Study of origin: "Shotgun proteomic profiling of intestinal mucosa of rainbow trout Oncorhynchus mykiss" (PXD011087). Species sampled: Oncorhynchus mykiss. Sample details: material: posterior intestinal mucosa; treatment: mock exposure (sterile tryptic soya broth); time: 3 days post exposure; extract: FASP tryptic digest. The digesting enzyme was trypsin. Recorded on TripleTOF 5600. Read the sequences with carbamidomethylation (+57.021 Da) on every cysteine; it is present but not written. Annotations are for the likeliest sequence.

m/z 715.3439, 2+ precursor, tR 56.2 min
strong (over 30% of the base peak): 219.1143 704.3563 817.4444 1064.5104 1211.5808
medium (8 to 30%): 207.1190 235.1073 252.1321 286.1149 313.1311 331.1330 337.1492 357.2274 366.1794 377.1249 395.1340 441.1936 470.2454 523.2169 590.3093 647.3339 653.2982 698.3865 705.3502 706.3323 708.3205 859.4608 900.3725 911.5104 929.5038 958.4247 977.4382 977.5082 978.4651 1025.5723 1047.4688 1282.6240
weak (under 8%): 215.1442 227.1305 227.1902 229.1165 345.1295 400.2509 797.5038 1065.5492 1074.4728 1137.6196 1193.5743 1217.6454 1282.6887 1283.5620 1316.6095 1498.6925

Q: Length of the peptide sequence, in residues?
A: It contains 13 residues.

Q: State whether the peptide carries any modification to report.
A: No reportable modification.

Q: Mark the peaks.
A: b2 (219.1143), int(FS) (235.1073), b3 (366.1794), y5 (590.3093), y6 (647.3339), y7 (704.3563), precursor-H2O++ (706.3323), b6-H2O (708.3205), y8 (817.4444), y10-NH3 (1047.4688), y10 (1064.5104), y11-H2O (1193.5743), y11 (1211.5808), y12 (1282.6240), b12 (1283.5620)

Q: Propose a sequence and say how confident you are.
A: FAFSCLGGTDQVK [0.99]

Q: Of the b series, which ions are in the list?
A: b2, b3 and b12.

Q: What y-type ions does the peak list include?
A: y5, y6, y7, y8, y10, y11 and y12.